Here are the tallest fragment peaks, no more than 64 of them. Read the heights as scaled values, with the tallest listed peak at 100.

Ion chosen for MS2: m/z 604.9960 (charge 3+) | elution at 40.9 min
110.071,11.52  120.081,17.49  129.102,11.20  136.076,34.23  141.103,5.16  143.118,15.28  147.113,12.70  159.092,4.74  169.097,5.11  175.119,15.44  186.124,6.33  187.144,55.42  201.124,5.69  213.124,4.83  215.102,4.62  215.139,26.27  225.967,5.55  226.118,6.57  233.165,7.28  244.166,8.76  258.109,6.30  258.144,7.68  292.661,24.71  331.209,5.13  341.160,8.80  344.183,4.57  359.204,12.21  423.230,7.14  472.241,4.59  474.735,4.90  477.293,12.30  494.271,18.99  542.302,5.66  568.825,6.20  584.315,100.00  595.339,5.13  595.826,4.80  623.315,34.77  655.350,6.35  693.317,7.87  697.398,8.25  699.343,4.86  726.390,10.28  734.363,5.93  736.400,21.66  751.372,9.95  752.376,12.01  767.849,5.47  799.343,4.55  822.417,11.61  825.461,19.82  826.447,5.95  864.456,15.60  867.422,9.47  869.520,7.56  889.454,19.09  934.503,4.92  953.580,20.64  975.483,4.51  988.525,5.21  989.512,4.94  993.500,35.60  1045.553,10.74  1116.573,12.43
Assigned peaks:
mz,ion
175.119,y_1 +R
359.204,y_3 +PS
584.315,y_5 +PQ
292.661,y_5++
697.398,y_6 +L
825.461,y_8 +GA
655.350,b_5
726.390,b_6 +A
889.454,b_7 +Y
988.525,b_8 +V
1045.553,b_9 +G
1116.573,b_10 +A
233.165,a_2
110.071,imm(H)
120.081,imm(F)
136.076,imm(Y)
Top hit: IFH(cam)TVAYVGALPQPSR
Assignment confidence: about even
Not ruled out: (cam)-IFHTVAYVGALPQPSR (less likely)

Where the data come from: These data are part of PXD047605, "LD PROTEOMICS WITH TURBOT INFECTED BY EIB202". The origin of the sample is Scophthalmus maximus. Experimental condition: material: liver lipid droplets; time: 48 hours post-injection; treatment: PBS injection (control). The protease used was trypsin. Instrument = Q Exactive HF; fragmentation = HCD.